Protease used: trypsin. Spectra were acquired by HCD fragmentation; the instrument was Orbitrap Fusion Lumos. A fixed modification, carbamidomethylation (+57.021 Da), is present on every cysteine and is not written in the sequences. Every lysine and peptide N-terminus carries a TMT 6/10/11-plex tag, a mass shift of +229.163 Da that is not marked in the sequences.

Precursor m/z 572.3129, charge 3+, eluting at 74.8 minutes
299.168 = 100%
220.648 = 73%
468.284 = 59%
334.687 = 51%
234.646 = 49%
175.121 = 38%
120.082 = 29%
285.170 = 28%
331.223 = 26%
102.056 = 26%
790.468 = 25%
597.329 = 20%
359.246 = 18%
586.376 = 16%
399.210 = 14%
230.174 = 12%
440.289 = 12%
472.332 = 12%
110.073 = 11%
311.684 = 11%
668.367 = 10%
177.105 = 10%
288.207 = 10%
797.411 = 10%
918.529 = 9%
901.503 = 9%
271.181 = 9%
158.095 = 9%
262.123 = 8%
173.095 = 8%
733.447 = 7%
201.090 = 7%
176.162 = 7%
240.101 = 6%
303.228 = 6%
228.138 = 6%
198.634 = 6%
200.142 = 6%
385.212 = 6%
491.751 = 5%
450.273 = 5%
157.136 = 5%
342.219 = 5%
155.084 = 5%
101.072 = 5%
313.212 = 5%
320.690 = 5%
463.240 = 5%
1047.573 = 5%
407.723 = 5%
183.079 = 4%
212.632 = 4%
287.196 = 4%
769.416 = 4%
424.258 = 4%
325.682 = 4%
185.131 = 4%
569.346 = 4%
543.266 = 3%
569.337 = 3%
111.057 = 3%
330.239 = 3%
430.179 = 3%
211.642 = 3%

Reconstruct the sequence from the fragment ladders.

The neutral mass calculated from the precursor m/z 572.3129 and charge 3+ is 1713.917 Da.

y series, C-terminal end first, starting from the mass of water plus a proton (19.018):
y1 175.121: +156.103 = R
y2 288.207: +113.086 = L/I
y3 359.246: +71.039 = A
y4 472.332: +113.086 = L/I
y5 586.376: +114.044 = N
y6 733.447: +147.071 = F
y7 790.468: +57.021 = G
y8 918.529: +128.061 = Q
y9 1047.573: +129.044 = E
What remains between the final y ion and the whole peptide (MH+)? 667.35 = an open gap

b-ion ladder, read starting at the N-terminus, from a single proton (1.007):
b1 331.223: +330.216 = T with the terminal +229.16
b2 468.284: +137.061 = H
b3 597.329: +129.045 = E
b4 668.367: +71.038 = A
b5 797.411: +129.044 = E

Matched to THEAEQGFNLALR, 1713.900 Da calc. These steps cannot tell L from I.

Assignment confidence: 99%
Peak identities: 101.072 (imm. Q), 102.056 (imm. E), 110.073 (imm. H), 120.082 (imm. F), 157.136 (int(LA-CO)), 158.095 (y1-NH3), 173.095 (int(EA-CO)), 175.121 (y1), 183.079 (int(EA-H2O)), 185.131 (int(LA)), 200.142 (int(NL-CO)), 201.090 (int(EA)), 228.138 (int(NL)), 230.174 (whole tag), 234.646 (b2^2+), 262.123 (int(FN)), 271.181 (y2-NH3), 288.207 (y2), 299.168 (b3^2+), 303.228 (a1), 325.682 (b4-H2O^2+), 331.223 (b1), 334.687 (b4^2+), 342.219 (y3-NH3), 359.246 (y3), 399.210 (b5^2+), 440.289 (a2), 450.273 (b2-H2O), 463.240 (b6^2+), 468.284 (b2), 472.332 (y4), 491.751 (b7^2+), 569.337 (a3), 569.346 (y5-NH3), 586.376 (y5), 597.329 (b3), 668.367 (b4), 733.447 (y6), 769.416 (a5), 790.468 (y7), 797.411 (b5), 901.503 (y8-NH3), 918.529 (y8), 1047.573 (y9)